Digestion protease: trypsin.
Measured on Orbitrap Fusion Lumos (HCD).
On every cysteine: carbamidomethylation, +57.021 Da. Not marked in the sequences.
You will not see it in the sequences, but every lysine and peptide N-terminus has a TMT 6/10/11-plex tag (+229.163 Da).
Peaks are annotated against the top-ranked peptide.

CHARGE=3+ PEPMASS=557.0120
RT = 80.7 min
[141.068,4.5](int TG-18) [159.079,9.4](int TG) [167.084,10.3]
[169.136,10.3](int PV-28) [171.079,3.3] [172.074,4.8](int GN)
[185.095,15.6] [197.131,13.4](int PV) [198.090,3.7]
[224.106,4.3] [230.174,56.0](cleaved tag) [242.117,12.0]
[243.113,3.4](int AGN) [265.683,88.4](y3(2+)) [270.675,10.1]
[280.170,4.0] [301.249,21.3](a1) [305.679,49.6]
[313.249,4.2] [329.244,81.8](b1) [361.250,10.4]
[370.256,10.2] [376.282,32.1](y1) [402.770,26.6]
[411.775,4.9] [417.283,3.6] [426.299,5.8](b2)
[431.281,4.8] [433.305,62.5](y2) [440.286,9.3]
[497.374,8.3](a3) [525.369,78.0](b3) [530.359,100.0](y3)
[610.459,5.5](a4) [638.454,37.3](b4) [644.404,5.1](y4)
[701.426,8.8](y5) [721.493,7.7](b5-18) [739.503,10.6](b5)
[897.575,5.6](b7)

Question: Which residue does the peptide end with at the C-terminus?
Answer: Lysine (K).

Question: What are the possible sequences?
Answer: VPVITTGAGNPGK
Confidence: very strong
Competing matches: nothing close

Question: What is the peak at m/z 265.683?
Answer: What appears at m/z 265.683 is y3(2+), namely the last 3 residues (PGK), charge 2+.